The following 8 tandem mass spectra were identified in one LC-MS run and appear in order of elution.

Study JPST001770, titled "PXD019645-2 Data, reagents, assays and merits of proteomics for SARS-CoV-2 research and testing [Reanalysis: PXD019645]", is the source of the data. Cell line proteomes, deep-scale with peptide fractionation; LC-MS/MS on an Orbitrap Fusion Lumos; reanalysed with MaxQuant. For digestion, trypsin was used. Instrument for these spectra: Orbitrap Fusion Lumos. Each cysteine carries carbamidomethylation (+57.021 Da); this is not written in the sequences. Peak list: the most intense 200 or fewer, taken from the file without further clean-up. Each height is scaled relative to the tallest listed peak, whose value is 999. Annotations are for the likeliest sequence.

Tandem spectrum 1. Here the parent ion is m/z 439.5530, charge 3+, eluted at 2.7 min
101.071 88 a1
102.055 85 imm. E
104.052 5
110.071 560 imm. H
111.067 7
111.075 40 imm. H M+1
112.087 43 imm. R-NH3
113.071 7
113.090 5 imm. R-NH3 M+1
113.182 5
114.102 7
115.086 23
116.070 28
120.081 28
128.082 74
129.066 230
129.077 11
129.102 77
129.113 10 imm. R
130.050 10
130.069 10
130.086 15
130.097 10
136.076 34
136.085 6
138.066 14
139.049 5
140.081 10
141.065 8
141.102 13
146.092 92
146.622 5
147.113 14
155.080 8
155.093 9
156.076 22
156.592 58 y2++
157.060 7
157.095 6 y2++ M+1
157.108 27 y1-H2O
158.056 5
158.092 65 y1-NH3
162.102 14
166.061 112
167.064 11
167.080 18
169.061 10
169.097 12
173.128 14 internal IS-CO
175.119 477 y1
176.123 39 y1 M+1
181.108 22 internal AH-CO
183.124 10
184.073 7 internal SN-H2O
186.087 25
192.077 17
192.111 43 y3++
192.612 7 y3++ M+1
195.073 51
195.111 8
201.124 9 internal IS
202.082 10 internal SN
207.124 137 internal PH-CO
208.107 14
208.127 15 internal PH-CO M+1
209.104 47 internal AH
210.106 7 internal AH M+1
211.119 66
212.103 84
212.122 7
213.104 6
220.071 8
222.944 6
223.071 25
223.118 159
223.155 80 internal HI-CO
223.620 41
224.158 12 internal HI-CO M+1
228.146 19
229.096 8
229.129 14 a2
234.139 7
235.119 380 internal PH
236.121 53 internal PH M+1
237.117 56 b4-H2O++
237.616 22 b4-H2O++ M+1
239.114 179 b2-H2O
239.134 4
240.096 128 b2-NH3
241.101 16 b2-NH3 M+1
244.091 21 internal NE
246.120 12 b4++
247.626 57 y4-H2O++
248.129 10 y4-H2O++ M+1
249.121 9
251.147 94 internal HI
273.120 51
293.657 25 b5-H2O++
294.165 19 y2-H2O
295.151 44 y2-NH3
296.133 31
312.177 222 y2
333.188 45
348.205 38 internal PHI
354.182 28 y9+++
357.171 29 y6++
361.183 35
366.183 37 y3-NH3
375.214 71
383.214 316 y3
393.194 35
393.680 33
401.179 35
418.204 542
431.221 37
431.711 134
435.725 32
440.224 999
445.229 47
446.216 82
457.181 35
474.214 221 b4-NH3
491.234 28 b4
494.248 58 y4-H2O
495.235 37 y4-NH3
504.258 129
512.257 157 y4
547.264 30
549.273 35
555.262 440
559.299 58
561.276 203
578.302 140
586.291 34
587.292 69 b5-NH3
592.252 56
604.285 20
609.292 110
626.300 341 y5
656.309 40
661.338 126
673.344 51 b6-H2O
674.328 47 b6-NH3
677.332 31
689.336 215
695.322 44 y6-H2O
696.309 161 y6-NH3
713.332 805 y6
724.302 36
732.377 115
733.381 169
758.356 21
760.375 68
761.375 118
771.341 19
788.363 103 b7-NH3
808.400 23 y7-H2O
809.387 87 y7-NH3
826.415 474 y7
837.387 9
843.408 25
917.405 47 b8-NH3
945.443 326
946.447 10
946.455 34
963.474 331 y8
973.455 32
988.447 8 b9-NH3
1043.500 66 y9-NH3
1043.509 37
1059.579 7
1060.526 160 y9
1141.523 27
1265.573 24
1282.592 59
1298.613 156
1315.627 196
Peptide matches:
  QQPHISNEAHR (confidence 99%)
Error: -0.7 ppm

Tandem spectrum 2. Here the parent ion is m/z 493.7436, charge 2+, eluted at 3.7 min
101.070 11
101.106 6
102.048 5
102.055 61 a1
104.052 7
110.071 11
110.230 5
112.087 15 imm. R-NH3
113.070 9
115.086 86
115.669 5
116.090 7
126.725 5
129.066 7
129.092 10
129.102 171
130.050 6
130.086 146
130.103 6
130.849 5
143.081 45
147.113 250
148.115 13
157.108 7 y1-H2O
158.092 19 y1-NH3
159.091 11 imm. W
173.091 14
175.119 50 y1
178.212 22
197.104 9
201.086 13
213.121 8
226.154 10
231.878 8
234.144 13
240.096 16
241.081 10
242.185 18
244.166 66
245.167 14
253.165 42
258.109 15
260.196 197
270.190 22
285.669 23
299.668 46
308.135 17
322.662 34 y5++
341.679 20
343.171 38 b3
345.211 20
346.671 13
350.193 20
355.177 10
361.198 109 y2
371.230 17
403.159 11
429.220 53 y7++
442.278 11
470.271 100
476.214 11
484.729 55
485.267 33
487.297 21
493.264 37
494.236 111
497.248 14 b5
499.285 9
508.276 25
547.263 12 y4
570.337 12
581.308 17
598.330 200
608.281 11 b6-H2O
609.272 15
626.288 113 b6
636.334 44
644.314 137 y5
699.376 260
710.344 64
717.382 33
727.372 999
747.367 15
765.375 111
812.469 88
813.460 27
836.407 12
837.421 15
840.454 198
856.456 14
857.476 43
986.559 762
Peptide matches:
  EGRPGEWR (confidence 90%)
Error: -0.3 ppm

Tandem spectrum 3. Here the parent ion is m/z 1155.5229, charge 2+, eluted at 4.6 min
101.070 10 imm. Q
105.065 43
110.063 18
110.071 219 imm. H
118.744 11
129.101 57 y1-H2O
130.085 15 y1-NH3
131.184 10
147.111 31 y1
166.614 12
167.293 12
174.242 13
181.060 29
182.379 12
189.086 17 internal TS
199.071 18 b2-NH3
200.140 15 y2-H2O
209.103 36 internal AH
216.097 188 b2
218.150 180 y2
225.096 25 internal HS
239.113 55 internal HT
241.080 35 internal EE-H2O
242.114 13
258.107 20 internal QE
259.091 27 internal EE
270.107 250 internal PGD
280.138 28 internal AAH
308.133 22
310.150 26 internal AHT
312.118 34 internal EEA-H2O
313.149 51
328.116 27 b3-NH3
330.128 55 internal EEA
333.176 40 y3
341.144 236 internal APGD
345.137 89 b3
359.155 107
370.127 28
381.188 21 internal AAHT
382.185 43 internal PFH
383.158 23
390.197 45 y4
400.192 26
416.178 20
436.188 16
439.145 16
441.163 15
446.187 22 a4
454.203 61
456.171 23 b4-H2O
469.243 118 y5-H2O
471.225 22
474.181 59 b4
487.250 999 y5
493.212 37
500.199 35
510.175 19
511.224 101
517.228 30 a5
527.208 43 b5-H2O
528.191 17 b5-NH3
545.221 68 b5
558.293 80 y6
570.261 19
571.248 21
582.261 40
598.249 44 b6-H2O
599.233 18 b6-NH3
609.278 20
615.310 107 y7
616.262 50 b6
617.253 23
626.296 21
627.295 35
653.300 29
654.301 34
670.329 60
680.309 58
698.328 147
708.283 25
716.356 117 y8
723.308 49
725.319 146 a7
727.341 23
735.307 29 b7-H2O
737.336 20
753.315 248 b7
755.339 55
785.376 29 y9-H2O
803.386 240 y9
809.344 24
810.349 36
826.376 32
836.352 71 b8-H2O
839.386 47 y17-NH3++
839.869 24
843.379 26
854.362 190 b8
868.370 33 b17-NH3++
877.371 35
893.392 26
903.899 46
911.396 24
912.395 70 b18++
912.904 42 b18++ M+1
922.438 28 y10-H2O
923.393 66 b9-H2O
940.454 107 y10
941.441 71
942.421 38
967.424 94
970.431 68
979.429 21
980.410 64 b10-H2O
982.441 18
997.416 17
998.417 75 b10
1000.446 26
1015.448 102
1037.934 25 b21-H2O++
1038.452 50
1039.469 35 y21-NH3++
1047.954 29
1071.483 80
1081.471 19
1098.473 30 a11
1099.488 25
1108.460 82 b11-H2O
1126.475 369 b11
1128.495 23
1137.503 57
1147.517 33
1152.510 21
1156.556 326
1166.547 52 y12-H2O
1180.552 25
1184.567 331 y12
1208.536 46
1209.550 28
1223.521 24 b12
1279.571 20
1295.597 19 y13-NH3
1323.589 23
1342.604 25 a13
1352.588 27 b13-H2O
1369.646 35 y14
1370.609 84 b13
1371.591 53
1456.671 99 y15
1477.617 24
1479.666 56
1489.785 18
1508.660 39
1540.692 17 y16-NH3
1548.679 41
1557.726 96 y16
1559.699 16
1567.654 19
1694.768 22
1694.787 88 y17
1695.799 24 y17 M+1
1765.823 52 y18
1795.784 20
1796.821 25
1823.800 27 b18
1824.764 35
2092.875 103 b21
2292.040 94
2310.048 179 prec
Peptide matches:
  SQEEAAHTSGQPFHSTGAPGDAK (confidence 99%)
Error: +0.2 ppm

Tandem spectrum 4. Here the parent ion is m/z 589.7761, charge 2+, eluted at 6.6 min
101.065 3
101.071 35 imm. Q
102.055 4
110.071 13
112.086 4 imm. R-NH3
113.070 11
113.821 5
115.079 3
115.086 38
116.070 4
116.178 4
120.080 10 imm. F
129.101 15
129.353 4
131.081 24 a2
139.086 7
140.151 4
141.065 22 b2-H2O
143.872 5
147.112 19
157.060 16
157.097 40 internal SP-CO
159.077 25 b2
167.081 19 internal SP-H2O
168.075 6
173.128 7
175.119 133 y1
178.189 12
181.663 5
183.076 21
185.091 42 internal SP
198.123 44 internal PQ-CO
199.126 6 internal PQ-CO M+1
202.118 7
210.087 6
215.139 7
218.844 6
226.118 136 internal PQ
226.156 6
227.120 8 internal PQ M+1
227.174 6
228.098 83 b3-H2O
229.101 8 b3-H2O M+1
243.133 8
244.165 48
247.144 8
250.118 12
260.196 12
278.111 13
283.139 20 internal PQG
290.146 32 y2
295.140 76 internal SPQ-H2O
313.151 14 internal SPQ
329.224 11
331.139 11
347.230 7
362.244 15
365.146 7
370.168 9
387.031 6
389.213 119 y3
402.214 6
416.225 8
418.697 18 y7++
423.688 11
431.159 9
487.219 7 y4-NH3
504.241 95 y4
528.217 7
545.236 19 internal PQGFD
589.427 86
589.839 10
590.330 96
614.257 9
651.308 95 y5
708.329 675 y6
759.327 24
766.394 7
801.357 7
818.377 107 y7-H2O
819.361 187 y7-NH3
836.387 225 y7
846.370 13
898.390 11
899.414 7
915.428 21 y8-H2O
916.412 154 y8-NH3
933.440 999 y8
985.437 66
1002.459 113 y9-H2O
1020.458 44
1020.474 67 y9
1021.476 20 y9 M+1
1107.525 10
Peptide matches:
  ASSPQGFDVDR (confidence 99%)
Error: +1.1 ppm

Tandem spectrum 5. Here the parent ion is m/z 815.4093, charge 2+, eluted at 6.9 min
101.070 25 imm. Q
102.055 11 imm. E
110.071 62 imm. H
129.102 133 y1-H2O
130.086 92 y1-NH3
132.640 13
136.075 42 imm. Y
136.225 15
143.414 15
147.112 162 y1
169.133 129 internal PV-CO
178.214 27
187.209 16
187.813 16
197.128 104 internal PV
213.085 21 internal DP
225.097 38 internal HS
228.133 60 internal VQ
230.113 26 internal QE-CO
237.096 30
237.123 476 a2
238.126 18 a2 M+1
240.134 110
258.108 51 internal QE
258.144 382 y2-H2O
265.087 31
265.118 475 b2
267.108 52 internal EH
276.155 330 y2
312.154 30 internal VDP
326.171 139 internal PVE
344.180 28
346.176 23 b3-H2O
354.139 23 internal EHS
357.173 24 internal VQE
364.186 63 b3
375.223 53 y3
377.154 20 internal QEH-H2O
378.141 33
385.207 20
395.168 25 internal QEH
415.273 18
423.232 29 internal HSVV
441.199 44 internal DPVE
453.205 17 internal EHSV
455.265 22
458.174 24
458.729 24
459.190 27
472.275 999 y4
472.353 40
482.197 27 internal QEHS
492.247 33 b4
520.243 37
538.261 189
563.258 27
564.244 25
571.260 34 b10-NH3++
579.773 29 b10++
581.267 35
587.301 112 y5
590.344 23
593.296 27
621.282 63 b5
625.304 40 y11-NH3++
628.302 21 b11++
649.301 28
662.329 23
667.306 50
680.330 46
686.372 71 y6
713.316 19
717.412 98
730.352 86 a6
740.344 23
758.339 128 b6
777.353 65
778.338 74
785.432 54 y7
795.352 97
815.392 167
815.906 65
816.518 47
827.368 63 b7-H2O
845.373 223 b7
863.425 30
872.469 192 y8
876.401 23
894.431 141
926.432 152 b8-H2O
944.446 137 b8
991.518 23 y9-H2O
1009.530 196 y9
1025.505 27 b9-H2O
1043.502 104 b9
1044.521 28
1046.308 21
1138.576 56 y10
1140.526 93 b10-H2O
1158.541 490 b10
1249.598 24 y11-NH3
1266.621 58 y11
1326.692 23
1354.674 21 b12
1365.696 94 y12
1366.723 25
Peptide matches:
  TYVQEHSVVDPVEK (confidence 99%)
Error: -0.3 ppm

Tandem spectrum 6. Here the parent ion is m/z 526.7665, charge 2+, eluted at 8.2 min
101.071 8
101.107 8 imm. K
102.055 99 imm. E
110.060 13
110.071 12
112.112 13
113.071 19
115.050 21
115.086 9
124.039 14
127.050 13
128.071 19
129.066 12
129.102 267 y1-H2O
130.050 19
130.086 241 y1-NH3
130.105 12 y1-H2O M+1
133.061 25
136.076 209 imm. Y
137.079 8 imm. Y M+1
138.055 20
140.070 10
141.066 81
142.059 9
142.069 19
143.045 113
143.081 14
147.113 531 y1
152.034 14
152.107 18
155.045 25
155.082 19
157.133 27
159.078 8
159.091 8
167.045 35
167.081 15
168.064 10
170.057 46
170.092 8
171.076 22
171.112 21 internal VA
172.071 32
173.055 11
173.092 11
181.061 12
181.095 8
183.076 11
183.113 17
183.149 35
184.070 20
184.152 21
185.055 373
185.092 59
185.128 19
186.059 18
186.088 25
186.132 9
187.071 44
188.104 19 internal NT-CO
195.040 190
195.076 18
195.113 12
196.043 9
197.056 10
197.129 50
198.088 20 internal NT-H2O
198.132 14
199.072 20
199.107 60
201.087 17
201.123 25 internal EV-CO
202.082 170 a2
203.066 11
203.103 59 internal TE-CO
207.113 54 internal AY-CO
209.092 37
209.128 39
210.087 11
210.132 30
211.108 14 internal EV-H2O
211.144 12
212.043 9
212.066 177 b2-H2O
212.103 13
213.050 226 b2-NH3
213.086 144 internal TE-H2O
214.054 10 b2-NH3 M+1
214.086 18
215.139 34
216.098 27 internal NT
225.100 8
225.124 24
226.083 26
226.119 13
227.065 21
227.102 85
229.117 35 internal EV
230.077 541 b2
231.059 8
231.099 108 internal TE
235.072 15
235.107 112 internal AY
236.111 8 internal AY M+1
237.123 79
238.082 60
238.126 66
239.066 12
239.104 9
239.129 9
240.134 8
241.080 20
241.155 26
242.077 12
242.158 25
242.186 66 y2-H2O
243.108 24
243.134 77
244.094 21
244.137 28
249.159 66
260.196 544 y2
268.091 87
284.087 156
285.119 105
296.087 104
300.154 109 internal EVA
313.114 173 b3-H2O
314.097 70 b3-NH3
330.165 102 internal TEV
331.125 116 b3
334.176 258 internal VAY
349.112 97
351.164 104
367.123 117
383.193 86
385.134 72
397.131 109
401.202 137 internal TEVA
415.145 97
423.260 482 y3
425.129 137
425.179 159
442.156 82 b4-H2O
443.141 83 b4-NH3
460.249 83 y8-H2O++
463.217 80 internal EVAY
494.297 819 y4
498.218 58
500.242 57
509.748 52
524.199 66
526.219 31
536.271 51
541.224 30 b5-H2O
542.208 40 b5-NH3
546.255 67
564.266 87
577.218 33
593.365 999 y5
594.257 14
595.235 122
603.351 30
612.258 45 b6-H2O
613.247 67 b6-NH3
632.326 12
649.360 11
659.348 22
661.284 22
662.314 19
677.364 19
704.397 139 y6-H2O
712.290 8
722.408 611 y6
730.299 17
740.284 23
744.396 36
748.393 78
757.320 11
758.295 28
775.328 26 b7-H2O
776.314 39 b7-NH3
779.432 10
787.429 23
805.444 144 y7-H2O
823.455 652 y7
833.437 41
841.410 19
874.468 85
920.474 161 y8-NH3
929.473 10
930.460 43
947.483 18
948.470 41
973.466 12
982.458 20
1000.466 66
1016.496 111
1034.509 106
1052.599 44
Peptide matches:
  DNTEVAYLK (confidence 99%)
Error: -0.1 ppm

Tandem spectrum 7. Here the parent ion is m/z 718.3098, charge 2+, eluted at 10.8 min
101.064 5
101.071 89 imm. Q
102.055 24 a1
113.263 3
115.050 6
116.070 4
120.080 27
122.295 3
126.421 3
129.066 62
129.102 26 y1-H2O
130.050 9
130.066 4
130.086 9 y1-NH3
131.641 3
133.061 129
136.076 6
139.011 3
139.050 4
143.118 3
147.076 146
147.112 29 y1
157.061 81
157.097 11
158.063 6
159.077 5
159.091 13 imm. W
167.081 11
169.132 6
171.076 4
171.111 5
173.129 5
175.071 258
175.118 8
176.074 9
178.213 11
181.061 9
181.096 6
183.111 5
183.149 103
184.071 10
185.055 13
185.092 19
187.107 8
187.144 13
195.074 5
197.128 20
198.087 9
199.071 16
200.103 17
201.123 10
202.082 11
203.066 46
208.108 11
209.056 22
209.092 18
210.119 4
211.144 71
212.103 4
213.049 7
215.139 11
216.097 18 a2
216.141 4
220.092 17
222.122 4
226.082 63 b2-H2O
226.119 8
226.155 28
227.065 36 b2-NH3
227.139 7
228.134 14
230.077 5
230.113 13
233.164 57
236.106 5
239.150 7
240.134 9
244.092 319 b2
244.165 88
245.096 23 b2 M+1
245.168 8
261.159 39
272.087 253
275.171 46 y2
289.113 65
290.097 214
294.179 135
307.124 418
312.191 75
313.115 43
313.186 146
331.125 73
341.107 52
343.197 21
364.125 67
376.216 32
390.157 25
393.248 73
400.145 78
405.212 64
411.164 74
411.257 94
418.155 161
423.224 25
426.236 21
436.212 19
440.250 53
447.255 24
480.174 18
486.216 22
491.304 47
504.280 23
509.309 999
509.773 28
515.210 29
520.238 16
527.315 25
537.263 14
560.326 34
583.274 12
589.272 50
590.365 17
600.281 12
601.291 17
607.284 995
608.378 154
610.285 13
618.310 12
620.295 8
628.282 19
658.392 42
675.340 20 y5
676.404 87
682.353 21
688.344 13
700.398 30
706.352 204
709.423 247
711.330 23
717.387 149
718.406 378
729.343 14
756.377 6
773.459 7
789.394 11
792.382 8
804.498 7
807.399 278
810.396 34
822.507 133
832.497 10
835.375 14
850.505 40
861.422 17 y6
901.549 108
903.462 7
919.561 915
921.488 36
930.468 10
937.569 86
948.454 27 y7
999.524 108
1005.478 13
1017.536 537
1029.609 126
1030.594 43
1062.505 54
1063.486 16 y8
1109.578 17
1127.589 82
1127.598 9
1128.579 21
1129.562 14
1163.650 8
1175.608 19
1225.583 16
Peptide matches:
  ENEDSWDWVQK (confidence 90%)
Error: -0.1 ppm

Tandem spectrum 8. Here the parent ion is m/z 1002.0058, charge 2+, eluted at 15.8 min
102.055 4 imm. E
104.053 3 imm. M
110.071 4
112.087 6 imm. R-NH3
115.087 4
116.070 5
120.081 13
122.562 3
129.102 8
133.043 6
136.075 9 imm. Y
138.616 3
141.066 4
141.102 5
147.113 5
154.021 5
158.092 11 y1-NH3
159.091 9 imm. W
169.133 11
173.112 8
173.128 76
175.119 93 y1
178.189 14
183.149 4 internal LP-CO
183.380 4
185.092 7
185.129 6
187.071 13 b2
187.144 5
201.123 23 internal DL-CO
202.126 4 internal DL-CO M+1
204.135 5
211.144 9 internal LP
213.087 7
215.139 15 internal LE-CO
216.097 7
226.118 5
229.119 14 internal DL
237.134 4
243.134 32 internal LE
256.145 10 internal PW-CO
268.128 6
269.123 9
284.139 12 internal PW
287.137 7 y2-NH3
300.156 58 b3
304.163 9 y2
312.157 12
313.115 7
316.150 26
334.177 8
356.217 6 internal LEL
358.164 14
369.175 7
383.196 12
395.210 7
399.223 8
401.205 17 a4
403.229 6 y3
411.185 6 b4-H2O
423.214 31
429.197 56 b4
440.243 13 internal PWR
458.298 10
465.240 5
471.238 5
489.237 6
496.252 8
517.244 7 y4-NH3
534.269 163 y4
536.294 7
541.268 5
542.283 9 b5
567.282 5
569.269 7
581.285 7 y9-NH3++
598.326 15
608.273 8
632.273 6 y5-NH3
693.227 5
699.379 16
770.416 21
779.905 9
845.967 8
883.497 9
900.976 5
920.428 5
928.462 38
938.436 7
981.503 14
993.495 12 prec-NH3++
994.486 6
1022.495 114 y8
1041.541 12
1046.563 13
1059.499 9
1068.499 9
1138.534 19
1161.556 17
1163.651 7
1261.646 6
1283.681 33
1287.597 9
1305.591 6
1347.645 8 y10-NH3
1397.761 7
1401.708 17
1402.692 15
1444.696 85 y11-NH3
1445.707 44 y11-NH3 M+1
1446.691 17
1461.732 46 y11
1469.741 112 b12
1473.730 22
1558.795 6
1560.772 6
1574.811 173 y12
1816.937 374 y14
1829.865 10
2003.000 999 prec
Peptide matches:
  ADLELPWRPLYDMVER (confidence 90%)
Error: -0.6 ppm